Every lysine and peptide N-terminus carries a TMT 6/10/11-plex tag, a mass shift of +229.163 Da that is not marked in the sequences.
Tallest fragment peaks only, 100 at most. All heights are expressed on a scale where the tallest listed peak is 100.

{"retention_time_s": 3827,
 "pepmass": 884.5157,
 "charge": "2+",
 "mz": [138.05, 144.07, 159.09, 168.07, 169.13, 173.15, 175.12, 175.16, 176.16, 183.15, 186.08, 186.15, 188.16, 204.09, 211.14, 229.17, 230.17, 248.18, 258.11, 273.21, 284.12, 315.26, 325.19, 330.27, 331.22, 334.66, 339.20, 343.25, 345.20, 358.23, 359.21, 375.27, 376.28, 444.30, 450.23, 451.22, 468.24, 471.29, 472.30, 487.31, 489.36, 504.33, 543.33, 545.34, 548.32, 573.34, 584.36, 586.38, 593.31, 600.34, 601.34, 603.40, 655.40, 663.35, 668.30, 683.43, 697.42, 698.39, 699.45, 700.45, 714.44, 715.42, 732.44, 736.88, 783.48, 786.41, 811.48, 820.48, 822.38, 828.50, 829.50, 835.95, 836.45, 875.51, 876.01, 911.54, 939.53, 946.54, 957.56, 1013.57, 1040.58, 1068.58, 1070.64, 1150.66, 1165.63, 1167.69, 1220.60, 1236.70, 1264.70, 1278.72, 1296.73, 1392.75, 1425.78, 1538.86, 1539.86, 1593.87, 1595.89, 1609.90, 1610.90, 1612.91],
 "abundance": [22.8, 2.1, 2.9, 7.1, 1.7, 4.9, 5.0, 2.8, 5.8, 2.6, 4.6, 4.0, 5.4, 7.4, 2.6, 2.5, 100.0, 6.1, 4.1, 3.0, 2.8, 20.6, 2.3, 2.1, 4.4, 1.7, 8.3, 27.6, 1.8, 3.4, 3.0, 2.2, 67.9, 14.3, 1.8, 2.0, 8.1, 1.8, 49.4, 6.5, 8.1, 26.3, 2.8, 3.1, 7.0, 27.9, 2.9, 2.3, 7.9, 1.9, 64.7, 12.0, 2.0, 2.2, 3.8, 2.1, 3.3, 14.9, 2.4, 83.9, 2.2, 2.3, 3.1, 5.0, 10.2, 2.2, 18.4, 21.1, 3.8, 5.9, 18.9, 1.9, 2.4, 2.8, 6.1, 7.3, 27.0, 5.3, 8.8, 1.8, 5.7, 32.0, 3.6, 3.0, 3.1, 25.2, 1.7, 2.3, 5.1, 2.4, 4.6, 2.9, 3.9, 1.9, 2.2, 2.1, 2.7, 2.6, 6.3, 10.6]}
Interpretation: LEEPLQEPVQK
Chance of being right: 99%
Other candidates: none found
Monoisotopic mass: 1767.0184 Da; Share of listed intensity explained: 75%; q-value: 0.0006; Protein match: Muscle-specific protein 300 kDa, isoform G (Msp300, M9MRJ4); Protein positions: 4159-4169; Neutral mass: 1767.017 Da; Stretches of unproven order: none
Ion assignments:
PL-CO internal: 183.15
PL internal: 211.14
tag ion: 230.17
QE internal: 258.11
a_1: 315.26
PVQ internal: 325.19
PLQ internal: 339.20
b_1: 343.25
y_1: 376.28
a_2: 444.30
EPLQ internal: 468.24
b_2: 472.30
y_2-NH3: 487.31
y_2: 504.33
a_3: 573.34
y_3-NH3: 586.38
b_3: 601.34
y_3: 603.40
y_4-NH3: 683.43
b_4: 698.39
y_4: 700.45
a_5: 783.48
b_5: 811.48
y_5: 829.50
prec-H2O²⁺: 875.51
prec-NH3²⁺: 876.01
a_6: 911.54
b_6: 939.53
y_6: 957.56
a_7: 1040.58
b_7: 1068.58
y_7: 1070.64
y_8-NH3: 1150.66
b_8: 1165.63
y_8: 1167.69
a_9: 1236.70
b_9: 1264.70
y_9-H2O: 1278.72
y_9: 1296.73
b_10: 1392.75
y_10: 1425.78

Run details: The biological source of the sample is Drosophila melanogaster. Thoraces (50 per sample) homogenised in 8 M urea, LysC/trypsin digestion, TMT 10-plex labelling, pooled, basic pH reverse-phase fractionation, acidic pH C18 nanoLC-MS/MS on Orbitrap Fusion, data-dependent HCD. Experimental condition: run type: fraction series; strain: w1118; material: thorax (skeletal muscle), male; mixed conditions: age 1 week and 8 weeks; fraction: 7. Digestion: trypsin. The spectra come from Orbitrap Fusion, and fragmentation was by HCD.